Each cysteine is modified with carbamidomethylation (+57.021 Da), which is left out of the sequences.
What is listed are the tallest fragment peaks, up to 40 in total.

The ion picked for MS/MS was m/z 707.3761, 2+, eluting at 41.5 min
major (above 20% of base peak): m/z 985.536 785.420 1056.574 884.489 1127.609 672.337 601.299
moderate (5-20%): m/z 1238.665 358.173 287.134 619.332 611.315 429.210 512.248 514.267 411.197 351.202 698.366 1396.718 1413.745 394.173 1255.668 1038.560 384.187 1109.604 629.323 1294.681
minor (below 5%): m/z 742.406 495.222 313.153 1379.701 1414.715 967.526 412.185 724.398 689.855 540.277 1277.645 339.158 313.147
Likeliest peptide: TGQAATVLASYGFK
Reliability: near certain
Calculated monoisotopic mass: 1412.7300 Da | Precursor mass error: +5.4 ppm | Cleavages seen: 10 of 13 | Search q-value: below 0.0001 | Precursor neutral mass: 1412.738 Da | Order taken from the database: T1-G2, G12-K14
Peak labels:
y9 985.536
y7 785.420
y10 1056.574
y8 884.489
y11 1127.609
y6 672.337
y5 601.299
b4 358.173
b3 287.134
y12-H2O^2+ 619.332
b7-H2O 611.315
b5 429.210
b6-H2O 512.248
y4 514.267
b5-H2O 411.197
y3 351.202
p-H2O^2+ 698.366
p 1413.745
y12 1255.668
y10-H2O 1038.560
y11-H2O 1109.604
b7 629.323
y13-H2O 1294.681
b8 742.406
y9-H2O 967.526
b5-NH3 412.185
b8-H2O 724.398

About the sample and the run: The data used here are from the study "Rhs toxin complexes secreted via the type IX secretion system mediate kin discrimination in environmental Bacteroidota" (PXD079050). The sample was obtained from Chryseobacterium nematophagum. Experimental condition: material: culture supernatant (secreted proteins); genotype: wild type; time: overnight culture; extract: TCA precipitation. Proteins were subjected to digestion with trypsin. Mass spectrometer: timsTOF HT.